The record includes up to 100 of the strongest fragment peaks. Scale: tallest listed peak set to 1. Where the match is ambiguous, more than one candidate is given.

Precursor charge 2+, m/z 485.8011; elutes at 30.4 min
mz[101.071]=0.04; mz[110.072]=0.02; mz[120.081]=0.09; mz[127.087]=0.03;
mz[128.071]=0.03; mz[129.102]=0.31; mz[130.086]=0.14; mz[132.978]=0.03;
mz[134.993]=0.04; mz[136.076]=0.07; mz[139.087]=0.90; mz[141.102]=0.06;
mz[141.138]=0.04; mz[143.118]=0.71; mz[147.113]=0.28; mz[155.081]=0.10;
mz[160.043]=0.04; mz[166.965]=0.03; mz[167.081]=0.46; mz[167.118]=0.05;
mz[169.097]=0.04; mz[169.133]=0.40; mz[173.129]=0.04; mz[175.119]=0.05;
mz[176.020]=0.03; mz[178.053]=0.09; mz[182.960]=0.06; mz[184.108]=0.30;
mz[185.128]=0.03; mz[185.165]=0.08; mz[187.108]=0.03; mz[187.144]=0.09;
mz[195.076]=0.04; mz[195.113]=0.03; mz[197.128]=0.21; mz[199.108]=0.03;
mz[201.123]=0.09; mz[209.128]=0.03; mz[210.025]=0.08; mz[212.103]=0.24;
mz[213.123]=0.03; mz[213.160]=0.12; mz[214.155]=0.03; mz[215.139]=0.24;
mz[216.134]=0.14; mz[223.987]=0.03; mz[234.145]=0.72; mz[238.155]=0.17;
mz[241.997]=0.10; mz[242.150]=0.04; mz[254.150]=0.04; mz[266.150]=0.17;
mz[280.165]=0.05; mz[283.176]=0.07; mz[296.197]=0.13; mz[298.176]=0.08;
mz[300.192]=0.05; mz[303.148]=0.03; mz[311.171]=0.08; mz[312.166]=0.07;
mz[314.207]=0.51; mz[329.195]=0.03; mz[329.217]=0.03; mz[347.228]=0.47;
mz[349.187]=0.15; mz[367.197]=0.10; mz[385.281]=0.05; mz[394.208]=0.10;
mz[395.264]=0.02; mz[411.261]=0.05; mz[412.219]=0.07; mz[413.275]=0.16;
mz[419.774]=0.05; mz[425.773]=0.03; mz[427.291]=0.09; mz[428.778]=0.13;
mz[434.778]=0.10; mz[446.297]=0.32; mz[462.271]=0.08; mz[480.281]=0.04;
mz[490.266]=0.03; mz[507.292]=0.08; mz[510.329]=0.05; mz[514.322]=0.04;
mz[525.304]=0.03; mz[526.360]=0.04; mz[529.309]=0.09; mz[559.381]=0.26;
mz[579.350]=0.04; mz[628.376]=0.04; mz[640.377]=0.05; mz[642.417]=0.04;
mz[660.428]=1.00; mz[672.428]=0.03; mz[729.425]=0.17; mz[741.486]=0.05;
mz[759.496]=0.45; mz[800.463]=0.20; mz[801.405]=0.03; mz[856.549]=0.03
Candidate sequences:
* [+57.0215]-GPVTIVISK, 80%
Precursor neutral mass: 969.588 Da
Ions assigned: y1+ = 147.113, y2+ = 234.145, y3+ = 347.228, y4+ = 446.297, y5+ = 559.381, y6+ = 660.428, y7+ = 759.496, y8+ = 856.549, y8++ = 428.778, b2+ = 212.103, b3+ = 311.171, b4+ = 412.219, b5+ = 525.304, y1-H2O+ = 129.102, y1-NH3+ = 130.086, y2-H2O+ = 216.134, y3-H2O+ = 329.217, y4-NH3++ = 215.139, y6-H2O+ = 642.417, y7-H2O+ = 741.486, y8-H2O++ = 419.774, b4-H2O+ = 394.208, b5-H2O+ = 507.292, a2+ = 184.108, a3+ = 283.176, int(PV-CO) = 169.133, int(VT-CO) = 173.129, int(IV-CO) = 185.165, int(PV) = 197.128, int(VT) = 201.123, int(IV) = 213.160, int(PVT-H2O) = 280.165, int(VTI-H2O) = 296.197, int(PVT) = 298.176, int(VIS) = 300.192, int(VTI) = 314.207, int(PVTI) = 411.261, int(VTIV) = 413.275, int(TIVI) = 427.291, int(PVTIV) = 510.329

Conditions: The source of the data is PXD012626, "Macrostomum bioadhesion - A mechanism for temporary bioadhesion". The origin of the sample is Macrostomum lignano. Conditions of this sample: strain: DV1; material: adhesive footprints. The proteins had been digested by trypsin. The instrument in this experiment was Q Exactive; ions were fragmented by HCD.